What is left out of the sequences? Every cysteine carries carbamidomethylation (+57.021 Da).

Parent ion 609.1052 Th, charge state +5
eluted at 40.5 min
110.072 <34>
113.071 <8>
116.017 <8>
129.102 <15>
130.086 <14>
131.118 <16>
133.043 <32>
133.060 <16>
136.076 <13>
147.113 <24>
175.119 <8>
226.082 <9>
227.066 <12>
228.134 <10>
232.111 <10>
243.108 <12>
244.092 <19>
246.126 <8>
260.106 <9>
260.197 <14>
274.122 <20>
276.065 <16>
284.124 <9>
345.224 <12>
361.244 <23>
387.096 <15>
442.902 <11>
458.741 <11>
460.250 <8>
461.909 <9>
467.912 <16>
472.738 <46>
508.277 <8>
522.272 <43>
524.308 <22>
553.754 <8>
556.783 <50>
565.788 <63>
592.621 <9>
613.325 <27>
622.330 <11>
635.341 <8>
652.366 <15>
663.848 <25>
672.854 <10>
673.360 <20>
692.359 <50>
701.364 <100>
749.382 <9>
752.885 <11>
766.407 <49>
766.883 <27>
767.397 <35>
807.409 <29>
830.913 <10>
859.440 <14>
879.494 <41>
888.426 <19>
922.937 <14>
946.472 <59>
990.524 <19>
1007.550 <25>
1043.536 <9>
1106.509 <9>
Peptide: RPTVESHHVSITGMQDCVQLNQYTLK (secure, 99%)
Modifications: only the fixed ones
Chemical formula: C129H209N39O42S2
Calculated monoisotopic mass: 3040.4859 Da
Precursor error: +1.2 ppm
Matched intensity: 73%
Bond coverage: 18 of 25
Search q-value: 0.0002
Protein's organism: Homo sapiens
Measured neutral mass: 3040.490 Da
Ion assignments:
110.072 <34> H immonium
113.071 <8> ?
116.017 <8> ?
129.102 <15> y1-H2O+
130.086 <14> y1-NH3+
131.118 <16> ?
133.043 <32> C(cam) immonium
133.060 <16> ?
136.076 <13> Y immonium
147.113 <24> y1+
175.119 <8> ?
226.082 <9> ?
227.066 <12> ?
228.134 <10> int. VQ
232.111 <10> int. MQ-CO
243.108 <12> int. NQ
244.092 <19> int. QD
246.126 <8> ?
260.106 <9> int. MQ
260.197 <14> y2+
274.122 <20> ?
276.065 <16> int. DC
284.124 <9> ?
345.224 <12> ?
361.244 <23> y3+
387.096 <15> ?
442.902 <11> ?
458.741 <11> ?
460.250 <8> ?
461.909 <9> ?
467.912 <16> b13+++
472.738 <46> b8++
508.277 <8> ?
522.272 <43> b9++
524.308 <22> y4+
553.754 <8> ?
556.783 <50> b10-H2O++
565.788 <63> b10++
592.621 <9> b16+++
613.325 <27> b11-H2O++
622.330 <11> b11++
635.341 <8> y5-NH3+
652.366 <15> y5+
663.848 <25> b12-H2O++
672.854 <10> b12++
673.360 <20> ?
692.359 <50> b13-H2O++
701.364 <100> b13++
749.382 <9> y6-NH3+
752.885 <11> ?
766.407 <49> y6+
766.883 <27> b14++
767.397 <35> ?
807.409 <29> b7+
830.913 <10> b15++
859.440 <14> ?
879.494 <41> y7+
888.426 <19> b16++
922.937 <14> ?
946.472 <59> ?
990.524 <19> y8-NH3+
1007.550 <25> y8+
1043.536 <9> b9+
1106.509 <9> ?

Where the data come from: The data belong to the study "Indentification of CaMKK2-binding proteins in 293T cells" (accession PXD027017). The origin of the sample is Homo sapiens. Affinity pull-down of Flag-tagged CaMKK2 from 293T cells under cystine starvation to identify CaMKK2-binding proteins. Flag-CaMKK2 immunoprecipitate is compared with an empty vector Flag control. Experimental condition: strain: HEK293T; material: cells; genotype: overexpression of Flag-CaMKK2; treatment: pull-down with bait Flag-CaMKK2; extract: anti-Flag immunoprecipitate. Peptides were produced with trypsin as the protease. Mass spectrometer: Q Exactive. Fragmentation method: HCD.